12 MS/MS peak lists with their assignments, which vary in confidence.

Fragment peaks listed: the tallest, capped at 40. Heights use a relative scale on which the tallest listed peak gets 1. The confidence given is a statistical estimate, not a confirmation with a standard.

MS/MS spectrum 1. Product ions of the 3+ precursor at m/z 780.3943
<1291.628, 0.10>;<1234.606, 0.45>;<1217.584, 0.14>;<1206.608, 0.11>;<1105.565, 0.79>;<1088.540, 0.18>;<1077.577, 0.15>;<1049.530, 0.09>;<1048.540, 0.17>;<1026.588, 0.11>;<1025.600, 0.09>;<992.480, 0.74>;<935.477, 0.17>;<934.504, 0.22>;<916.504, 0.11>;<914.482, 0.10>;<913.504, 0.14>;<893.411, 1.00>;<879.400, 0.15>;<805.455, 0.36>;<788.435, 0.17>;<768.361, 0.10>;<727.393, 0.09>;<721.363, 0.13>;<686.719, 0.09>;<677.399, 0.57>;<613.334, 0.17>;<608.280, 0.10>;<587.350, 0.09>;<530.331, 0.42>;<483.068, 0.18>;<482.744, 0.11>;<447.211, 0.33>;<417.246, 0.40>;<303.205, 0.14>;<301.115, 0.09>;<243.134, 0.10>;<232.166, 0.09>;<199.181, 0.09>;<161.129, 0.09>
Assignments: 417.246: y3; 992.480: y8; 1105.565: y9; 935.477: b8; 1234.606: b12; 1088.540: b10-H2O; 1217.584: b12-NH3; 1206.608: a12
Plausible peptides:
- EKISKGEYGNAGIM(ox)AEVEELR - 60%
- other - 40%

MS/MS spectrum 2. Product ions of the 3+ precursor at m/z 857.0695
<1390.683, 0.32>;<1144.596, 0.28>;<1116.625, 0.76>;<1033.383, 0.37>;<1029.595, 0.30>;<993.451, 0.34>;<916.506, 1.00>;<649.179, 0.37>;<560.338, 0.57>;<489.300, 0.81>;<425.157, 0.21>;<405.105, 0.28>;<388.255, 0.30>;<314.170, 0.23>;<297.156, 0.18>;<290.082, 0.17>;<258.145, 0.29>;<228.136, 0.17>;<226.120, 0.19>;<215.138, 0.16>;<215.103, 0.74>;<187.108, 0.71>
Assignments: 388.255: y3; 489.300: y4; 560.338: y5; 916.506: y8; 1029.595: y9; 1116.625: y10; 215.103: b2; 314.170: b3; 1033.383: b9; 258.145: y2-NH3; 187.108: a2; 215.138: int. TL; 228.136: int. NI; 290.082: int. C(cam)E; 405.105: int. C(cam)ED
Plausible peptides:
- DVVC(cam)EDEDAFC(cam)LSLENIATLQK - 90%
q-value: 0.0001 | From protein: Protein regulator of cytokinesis 1 (PRC1, O43663) | Residues the ladder does not order: D1-V2, C4-A9, F10-L12, E15-I17, L20-K22

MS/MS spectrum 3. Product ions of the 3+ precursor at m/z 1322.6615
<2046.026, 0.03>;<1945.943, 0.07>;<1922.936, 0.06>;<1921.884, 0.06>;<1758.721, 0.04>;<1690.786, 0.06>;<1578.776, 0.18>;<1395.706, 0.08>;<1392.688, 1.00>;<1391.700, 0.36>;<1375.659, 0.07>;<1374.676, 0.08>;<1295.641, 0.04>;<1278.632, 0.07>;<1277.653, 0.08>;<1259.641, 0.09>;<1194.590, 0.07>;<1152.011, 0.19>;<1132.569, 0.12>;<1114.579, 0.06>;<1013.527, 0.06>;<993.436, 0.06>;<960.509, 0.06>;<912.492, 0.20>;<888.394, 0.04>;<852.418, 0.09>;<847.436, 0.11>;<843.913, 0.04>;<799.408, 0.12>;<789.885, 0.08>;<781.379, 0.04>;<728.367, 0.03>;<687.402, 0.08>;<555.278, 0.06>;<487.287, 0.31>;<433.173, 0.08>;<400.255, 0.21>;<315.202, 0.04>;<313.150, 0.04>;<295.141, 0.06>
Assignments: 400.255: y4; 487.287: y5; 687.402: y7; 847.436: y8; 960.509: y9; 1132.569: y11; 1295.641: y12; 1392.688: y13; 1578.776: y14; 789.885: y14(2+); 1921.884: y17; 728.367: b7; 799.408: b8; 912.492: b9; 1013.527: b10; 1114.579: b11; 1277.653: b12; 1391.700: b13; 852.418: b16(2+); 1945.943: b18; 1194.590: b22(2+); 1375.659: y13-NH3; 781.379: y14-NH3(2+); 1259.641: b12-H2O; 1374.676: b13-NH3; 843.913: b16-NH3(2+); 1278.632: b23-H2O(2+); 295.141: int. PNT-H2O; 313.150: int. PNT; 433.173: int. PYGD; 555.278: int. PNTLE
Plausible peptides:
- VFSVGTHAITTYNPNTLEVTNQWPYGDIC(cam)SISPVGK - 90%
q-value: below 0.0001 | From protein: DnaJ homolog subfamily C member 13 (DNAJC13, O75165) | Residues the ladder does not order: V1-H7, P14-T16, L17-E18, T20-Q22, G26-D27, S30-I31, P33-K36

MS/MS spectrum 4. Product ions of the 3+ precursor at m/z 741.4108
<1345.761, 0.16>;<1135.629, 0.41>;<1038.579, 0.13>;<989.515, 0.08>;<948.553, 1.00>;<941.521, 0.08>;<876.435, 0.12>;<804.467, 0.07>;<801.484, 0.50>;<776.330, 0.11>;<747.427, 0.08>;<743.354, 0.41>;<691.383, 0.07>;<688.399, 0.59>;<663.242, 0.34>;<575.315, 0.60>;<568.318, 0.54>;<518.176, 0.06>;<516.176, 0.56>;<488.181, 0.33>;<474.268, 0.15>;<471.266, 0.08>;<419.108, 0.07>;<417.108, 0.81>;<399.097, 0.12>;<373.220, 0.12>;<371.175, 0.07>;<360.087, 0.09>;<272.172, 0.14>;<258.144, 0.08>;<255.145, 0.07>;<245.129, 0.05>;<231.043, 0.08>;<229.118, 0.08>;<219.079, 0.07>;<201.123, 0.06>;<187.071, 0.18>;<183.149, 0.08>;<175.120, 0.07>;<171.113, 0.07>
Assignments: 691.383: y6; 804.467: y7; 941.521: y8; 471.266: y8(2+); 1038.579: y9; 1135.629: y10; 568.318: y10(2+); 1345.761: y12; 171.113: b2
Plausible peptides:
- LGLSMVEFPLPPHLTC(cam)AVIK - 90%
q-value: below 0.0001 | From protein: Probable ATP-dependent RNA helicase DHX40 (DHX40, Q8IX18) | Residues the ladder does not order: L1-G2, L3-F8, P9-L10, T15-K20

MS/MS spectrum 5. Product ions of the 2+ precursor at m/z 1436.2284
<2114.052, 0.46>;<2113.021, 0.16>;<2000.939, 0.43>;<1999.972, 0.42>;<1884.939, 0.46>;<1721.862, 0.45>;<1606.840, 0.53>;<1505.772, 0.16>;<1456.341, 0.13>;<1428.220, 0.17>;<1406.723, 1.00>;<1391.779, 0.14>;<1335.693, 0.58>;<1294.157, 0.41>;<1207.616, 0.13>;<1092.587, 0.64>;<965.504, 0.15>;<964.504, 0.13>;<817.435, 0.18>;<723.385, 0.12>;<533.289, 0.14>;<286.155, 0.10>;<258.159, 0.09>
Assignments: 533.289: y4; 817.435: y7; 964.504: y8; 1092.587: y9; 1207.616: y10; 1335.693: y12; 1406.723: y13; 1505.772: y14; 1606.840: y15; 1721.862: y16; 1884.939: y17; 1999.972: y18; 2113.021: y19; 286.155: b2; 258.159: a2; 965.504: y8 iso1
Plausible peptides:
- WVTTASLLDYDTVAGADKFGNIC(cam)VVR - 99%
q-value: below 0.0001 | From protein: Splicing factor 3B subunit 3 (SF3B3, Q15393) | Residues the ladder does not order: W1-V2, T3-L7, G15-A16, G20-I22, C23-R26

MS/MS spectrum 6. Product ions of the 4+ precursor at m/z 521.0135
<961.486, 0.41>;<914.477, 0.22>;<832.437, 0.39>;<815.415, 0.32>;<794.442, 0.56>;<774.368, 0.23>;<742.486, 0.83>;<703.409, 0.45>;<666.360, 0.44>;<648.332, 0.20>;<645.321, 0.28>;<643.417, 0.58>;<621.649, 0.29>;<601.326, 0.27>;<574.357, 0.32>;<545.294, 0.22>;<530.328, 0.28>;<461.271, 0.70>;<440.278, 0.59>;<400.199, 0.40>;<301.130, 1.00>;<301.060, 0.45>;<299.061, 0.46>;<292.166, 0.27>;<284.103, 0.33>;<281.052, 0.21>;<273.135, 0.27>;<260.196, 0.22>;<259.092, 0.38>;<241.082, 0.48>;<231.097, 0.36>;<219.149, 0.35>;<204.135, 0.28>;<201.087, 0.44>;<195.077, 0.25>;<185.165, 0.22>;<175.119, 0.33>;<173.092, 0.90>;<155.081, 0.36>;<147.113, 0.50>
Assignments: 147.113: y1; 260.196: y2; 461.271: y4; 574.357: y5; 832.437: y7; 961.486: y8; 545.294: y9(2+); 666.360: y11(2+); 201.087: b2; 815.415: y7-NH3; 173.092: a2
Plausible peptides:
- AEEEYKLEKEEEISNLK - 99%
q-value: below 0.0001 | From protein: Rho-associated protein kinase 1 (ROCK1, Q13464) | Residues the ladder does not order: A1-E2, E3-K6, L7-E8, S14-N15

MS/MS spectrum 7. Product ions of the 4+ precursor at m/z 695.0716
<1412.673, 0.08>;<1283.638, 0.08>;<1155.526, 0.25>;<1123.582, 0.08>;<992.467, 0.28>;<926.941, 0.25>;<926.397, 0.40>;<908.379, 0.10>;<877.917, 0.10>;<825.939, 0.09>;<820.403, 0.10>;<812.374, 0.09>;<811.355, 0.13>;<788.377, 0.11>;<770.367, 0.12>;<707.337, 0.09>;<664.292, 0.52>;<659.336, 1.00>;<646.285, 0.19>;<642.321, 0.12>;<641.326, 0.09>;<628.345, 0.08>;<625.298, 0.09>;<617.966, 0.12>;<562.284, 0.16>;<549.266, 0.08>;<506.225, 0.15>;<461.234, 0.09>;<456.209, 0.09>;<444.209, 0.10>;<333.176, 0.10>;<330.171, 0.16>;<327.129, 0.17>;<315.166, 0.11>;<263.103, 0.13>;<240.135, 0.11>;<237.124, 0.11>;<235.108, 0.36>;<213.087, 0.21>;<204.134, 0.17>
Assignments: 204.134: y2; 333.176: y3; 461.234: y4; 562.284: y5; 659.336: y6; 330.171: y6(2+); 788.377: y7; 992.467: y9; 1155.526: y10; 1283.638: y11; 642.321: y11(2+); 1412.673: y12; 820.403: y14(2+); 877.917: y15(2+); 617.966: y16(3+); 263.103: b2; 506.225: b4; 664.292: b6; 811.355: b7; 926.397: b8; 315.166: y3-H2O; 444.209: y4-NH3; 641.326: y6-H2O; 770.367: y7-H2O; 646.285: b6-H2O; 908.379: b8-H2O; 235.108: a2; 213.087: int. DP; 327.129: int. PDN; 456.209: int. EPTQ
Plausible peptides:
- DFKDGTFDPDNLEKYGFEPTQEGK - 99%
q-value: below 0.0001 | From protein: Large ribosomal subunit protein mL41 (MRPL41, Q8IXM3) | Residues the ladder does not order: D1-F2, K3-D4, G5-T6, N11-L12, G16-F17, G23-K24

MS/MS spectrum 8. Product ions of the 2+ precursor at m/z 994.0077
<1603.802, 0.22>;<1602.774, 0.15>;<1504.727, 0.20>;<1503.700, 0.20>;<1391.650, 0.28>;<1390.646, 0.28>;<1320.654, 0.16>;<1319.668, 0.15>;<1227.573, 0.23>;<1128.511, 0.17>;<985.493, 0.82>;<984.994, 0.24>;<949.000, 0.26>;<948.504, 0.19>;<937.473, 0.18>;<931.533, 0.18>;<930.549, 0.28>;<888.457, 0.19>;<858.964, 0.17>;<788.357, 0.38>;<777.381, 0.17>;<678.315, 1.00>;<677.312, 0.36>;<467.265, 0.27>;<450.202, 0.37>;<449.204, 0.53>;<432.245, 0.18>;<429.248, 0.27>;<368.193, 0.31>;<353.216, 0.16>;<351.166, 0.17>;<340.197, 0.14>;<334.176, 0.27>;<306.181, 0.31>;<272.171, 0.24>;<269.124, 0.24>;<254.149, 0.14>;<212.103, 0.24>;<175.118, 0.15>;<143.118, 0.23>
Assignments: 175.118: y1; 272.171: y2; 788.357: y6; 888.457: y15(2+); 212.103: b2; 269.124: b3; 368.193: b4; 467.265: b5; 1128.511: y9-NH3; 1227.573: y10-NH3; 1390.646: y11-NH3; 1602.774: y13-NH3; 351.166: b4-NH3; 340.197: a4; 984.994: precursor-H2O(2+); 985.493: precursor-NH3(2+); 254.149: int. PGV; 353.216: int. PGVV; 1391.650: y11-NH3 iso1
Plausible peptides:
- NPGVVIYVNSRPC(cam)C(cam)VPR - 90%
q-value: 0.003 | From protein: Large ribosomal subunit protein mL43 (MRPL43, Q8N983) | Residues the ladder does not order: N1-P2, I6-R11, P12-V15

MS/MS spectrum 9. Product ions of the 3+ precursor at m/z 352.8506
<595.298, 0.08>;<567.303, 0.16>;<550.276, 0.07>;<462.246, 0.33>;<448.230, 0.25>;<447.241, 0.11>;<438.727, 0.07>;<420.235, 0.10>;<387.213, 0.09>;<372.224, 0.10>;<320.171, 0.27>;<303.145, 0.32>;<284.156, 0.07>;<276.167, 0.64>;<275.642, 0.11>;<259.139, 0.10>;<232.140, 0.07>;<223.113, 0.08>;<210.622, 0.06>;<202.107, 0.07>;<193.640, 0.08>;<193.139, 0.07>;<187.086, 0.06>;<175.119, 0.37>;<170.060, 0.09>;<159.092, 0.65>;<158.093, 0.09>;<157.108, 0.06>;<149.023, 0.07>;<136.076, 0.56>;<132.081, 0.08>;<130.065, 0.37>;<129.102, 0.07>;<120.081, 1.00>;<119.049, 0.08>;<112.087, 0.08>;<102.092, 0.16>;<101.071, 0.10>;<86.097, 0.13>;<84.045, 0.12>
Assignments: 175.119: y1; 276.167: y2; 462.246: y3; 447.241: y6(2+); 320.171: b2; 448.230: b3; 595.298: b4; 157.108: y1-H2O; 158.093: y1-NH3; 259.139: y2-NH3; 223.113: y3-NH3(2+); 438.727: y6-NH3(2+); 303.145: b2-NH3; 420.235: a3; 567.303: a4; 84.045: imm(Q-NH3); 101.071: imm(Q); 112.087: imm(R-NH3); 120.081: imm(F); 136.076: imm(Y); 159.092: imm(W)
Plausible peptides:
- YRQFWTR - 99%
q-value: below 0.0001 | From protein: Large ribosomal subunit protein mL55 (MRPL55, Q7Z7F7) | Residues the ladder does not order: none

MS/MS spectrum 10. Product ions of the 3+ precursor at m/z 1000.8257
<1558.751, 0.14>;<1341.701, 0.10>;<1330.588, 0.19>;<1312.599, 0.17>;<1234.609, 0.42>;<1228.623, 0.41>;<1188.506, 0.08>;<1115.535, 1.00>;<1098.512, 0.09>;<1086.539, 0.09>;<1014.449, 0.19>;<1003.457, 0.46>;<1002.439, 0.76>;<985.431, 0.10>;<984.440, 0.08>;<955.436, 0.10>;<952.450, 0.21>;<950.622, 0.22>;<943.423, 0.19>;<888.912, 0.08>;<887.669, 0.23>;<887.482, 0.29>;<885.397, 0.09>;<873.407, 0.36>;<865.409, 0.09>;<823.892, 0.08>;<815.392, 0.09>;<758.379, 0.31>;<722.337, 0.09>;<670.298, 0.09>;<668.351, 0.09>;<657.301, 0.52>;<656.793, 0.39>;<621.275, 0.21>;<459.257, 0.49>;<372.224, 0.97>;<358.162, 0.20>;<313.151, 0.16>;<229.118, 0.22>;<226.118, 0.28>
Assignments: 372.224: y3; 459.257: y4; 758.379: y7; 873.407: y8; 1002.439: y9; 1115.535: y10; 1228.623: y11; 1341.701: y12; 229.118: b2; 358.162: b3; 670.298: b6; 943.423: b8; 1014.449: b9; 1330.588: b13; 984.440: y9-H2O; 985.431: y9-NH3; 1098.512: y10-NH3; 1312.599: b13-H2O; 226.118: int. PQ; 313.151: int. PSQ; 657.301: int. PSQC(cam)LA
Plausible peptides:
- VEEPSQC(cam)LASGTAISELIIEDNNASPQK - 99%
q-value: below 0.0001 | From protein: Telomere-associated protein RIF1 (RIF1, Q5UIP0) | Residues the ladder does not order: V1-E2, P4-Q6, C7-L8, S10-A13, I14-E16, N22-A24, P26-K28

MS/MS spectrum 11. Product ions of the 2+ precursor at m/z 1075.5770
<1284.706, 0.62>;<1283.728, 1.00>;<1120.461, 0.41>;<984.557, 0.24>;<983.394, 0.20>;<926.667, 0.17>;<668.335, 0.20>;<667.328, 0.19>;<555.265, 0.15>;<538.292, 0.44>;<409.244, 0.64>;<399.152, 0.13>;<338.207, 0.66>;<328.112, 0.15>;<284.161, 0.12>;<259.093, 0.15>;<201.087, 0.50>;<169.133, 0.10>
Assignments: 984.557: y8; 338.207: b3; 409.244: b4; 538.292: b5; 667.328: b6; 201.087: int. AE; 259.093: int. EE
Plausible peptides:
- (pyro)-QLLAEESLPTTPFYFILGK - 90%
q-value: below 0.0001 | From protein: WD repeat-containing protein 75 (WDR75, Q8IWA0) | Residues the ladder does not order: Q1-L3, S7-T11, P12-K19

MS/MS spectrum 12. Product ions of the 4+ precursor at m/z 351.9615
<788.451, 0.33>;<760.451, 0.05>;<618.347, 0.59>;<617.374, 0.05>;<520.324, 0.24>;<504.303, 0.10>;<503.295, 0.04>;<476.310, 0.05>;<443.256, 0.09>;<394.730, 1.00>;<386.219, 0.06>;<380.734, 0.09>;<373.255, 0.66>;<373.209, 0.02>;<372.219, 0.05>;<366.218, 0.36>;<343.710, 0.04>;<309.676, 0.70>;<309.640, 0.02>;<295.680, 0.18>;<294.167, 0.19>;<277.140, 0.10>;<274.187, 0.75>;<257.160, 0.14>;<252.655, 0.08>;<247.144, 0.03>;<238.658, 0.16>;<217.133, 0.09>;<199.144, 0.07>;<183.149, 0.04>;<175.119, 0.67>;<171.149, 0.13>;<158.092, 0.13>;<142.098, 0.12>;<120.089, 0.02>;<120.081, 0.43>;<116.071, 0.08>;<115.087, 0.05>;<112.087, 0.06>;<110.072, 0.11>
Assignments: 175.119: y1; 274.187: y2; 373.255: y3; 520.324: y4; 617.374: y5; 294.167: b2; 504.303: b4; 252.655: b4(2+); 618.347: b5; 309.676: b5(2+); 366.218: b6(2+); 788.451: b7; 394.730: b7(2+); 443.256: b8(2+); 158.092: y1-NH3; 257.160: y2-NH3; 503.295: y4-NH3; 277.140: b2-NH3; 373.209: b3-H2O; 386.219: b7-NH3(2+); 476.310: a4; 760.451: a7; 171.149: int. VV-CO; 199.144: int. VV; 247.144: int. FV; 110.072: imm(H); 112.087: imm(R-NH3); 120.081: imm(F)
Plausible peptides:
- HRPLNLGPFVVR - 99%
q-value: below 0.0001 | From protein: Large ribosomal subunit protein uL1m (MRPL1, Q9BYD6) | Residues the ladder does not order: H1-R2, P3-L4

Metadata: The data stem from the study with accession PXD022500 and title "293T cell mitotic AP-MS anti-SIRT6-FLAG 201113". The sample originates from Homo sapiens. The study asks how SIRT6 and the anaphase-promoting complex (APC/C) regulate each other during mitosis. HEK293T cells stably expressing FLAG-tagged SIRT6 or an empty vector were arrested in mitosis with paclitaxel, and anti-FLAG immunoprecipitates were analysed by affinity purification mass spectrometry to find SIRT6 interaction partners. The sample: strain: HEK293T; material: cells; treatment: paclitaxel (mitotic arrest); time: mitosis; medium: DMEM with 10% fetal bovine serum; extract: anti-FLAG immunoprecipitation, in-gel digest. Digestion enzyme: trypsin. How were the spectra acquired? On Q Exactive HF, using HCD.